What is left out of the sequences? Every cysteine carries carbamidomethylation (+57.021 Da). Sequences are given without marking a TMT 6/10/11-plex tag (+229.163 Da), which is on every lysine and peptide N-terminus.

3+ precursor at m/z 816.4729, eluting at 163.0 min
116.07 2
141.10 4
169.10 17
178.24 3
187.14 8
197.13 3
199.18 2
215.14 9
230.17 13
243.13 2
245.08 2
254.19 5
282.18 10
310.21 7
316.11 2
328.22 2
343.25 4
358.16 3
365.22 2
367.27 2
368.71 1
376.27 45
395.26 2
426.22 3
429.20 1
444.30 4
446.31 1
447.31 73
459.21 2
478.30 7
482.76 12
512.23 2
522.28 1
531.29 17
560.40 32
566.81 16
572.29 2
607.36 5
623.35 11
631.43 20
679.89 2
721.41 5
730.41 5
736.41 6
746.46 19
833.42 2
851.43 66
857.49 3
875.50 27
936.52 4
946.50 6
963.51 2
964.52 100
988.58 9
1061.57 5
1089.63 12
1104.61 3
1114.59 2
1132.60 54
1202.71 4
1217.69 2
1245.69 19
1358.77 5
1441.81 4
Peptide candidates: {"ITYEDLPAIITIEDAIAK": 0.99}
PTMs: only the fixed ones | Chemical formula: C107[13C]8H189N21[15N]2O34 | Matched intensity: 86% | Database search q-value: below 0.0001 | Organism: Felis catus | Precursor neutral mass: 2446.397 Da
Labelled peaks:
376.27 y1
447.31 y2
560.40 y3
631.43 y4
746.46 y5
875.50 y6
988.58 y7
1089.63 y8
1202.71 y9
343.25 b1
444.30 b2
607.36 b3
736.41 b4
851.43 b5
964.52 b6
1061.57 b7
1132.60 b8
1245.69 b9
1358.77 b10
365.22 y5-NH3++
857.49 y6-H2O
833.42 b5-H2O
946.50 b6-H2O
1114.59 b8-H2O
1441.81 b11-H2O
936.52 a6
1104.61 a8
1217.69 a9
141.10 int(PA-CO)
169.10 int(PA)
187.14 int(IT-CO)
197.13 int(IT-H2O)
215.14 int(IT)
243.13 int(IE)
245.08 int(ED)
282.18 int(LPA)
310.21 int(IIT-H2O)
316.11 int(EDA)
328.22 int(IIT)
358.16 int(EDL)
395.26 int(LPAI)
429.20 int(IEDA)
459.21 int(TIED)
230.17 tag ion

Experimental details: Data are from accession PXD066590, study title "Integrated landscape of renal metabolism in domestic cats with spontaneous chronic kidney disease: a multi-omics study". Sample source (organism): Felis catus. Conditions of this sample: material: kidney cortex. The digest was prepared with trypsin. The instrument used was Orbitrap Fusion Lumos.